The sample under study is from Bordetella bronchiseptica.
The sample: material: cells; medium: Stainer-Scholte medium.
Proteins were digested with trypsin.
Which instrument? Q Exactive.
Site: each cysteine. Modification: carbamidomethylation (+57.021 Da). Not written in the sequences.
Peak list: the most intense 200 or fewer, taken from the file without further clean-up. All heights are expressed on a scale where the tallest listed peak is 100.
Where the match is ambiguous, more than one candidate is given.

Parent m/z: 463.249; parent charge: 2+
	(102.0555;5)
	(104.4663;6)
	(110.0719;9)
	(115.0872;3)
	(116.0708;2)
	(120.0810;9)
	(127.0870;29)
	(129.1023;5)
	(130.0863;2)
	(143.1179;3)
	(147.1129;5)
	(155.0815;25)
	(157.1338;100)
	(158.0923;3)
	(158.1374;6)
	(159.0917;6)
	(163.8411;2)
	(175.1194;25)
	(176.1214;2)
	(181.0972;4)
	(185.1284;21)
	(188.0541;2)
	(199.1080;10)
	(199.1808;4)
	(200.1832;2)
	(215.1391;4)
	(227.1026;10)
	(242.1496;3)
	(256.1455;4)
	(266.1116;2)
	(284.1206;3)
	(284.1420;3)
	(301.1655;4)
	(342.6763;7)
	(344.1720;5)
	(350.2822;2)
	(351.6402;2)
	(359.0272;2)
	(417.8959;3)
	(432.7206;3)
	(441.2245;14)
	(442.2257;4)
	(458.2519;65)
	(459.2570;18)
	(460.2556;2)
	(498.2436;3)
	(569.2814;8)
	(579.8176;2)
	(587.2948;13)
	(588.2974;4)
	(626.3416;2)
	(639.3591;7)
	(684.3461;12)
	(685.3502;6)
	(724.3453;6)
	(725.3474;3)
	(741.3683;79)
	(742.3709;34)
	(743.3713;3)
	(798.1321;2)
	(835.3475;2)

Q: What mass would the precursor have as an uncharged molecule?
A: A neutral mass of 924.483 Da follows from (m/z − 1.00728) × 2.

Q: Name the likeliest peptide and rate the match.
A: AIGPEPWR
Confidence: confident, 99%

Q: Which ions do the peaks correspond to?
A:
175.1194 y(1)
458.2519 y(3)
587.2948 y(4)
684.3461 y(5)
342.6763 y(5)^2
741.3683 y(6)
185.1284 b(2)
242.1496 b(3)
158.0923 y(1)-17
344.1720 y(2)-17
441.2245 y(3)-17
569.2814 y(4)-18
724.3453 y(6)-17
157.1338 a(2)
127.0870 int GP-28
155.0815 int GP
199.1080 int PE-28
227.1026 int PE
256.1455 int PW-28
284.1420 int PW
102.0555 immonium E
159.0917 immonium W
158.1374 a(2) iso1
176.1214 y(1) iso1
442.2257 y(3)-17 iso1
459.2570 y(3) iso1
588.2974 y(4) iso1
685.3502 y(5) iso1
725.3474 y(6)-17 iso1
742.3709 y(6) iso1
743.3713 y(6) iso2

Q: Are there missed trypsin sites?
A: None.

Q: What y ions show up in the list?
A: y1, y3, y4, y5 and y6.

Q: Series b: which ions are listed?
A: b2 and b3.